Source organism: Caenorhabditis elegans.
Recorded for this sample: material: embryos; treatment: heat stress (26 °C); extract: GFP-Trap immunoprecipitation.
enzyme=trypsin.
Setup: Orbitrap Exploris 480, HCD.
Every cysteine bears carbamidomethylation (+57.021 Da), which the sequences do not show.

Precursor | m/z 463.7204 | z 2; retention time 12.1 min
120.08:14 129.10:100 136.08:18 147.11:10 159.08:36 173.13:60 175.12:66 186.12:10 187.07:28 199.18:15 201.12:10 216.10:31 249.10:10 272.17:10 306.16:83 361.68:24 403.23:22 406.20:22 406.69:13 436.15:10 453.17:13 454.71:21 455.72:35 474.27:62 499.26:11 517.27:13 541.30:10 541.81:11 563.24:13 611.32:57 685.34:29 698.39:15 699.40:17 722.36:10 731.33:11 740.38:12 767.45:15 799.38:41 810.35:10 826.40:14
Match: DAEHALDR
Posterior probability: 99%
Modified residues: none
Chemical formula: C37H59N13O15
Calculated monoisotopic mass: 925.4254 Da
Error: +1.0 ppm
Share of listed intensity explained: 44%
Bond coverage: 6 of 7
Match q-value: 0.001
Protein match: Probable splicing factor, arginine/serine-rich 4 (rsp-4, Q09511)
Species: Caenorhabditis elegans
Residues whose order the peaks leave open: L6-D7
Peak identities: 175.12 (y1 +R); 403.23 (y3 +LD); 474.27 (y4 +A); 611.32 (y5 +H); 306.16 (y5++); 406.20 (y7++ +AE); 187.07 (b2 +DA); 453.17 (b4 +EH); 722.36 (y6-H2O); 361.68 (y6-H2O++); 159.08 (a2); 454.71 (p-H2O++)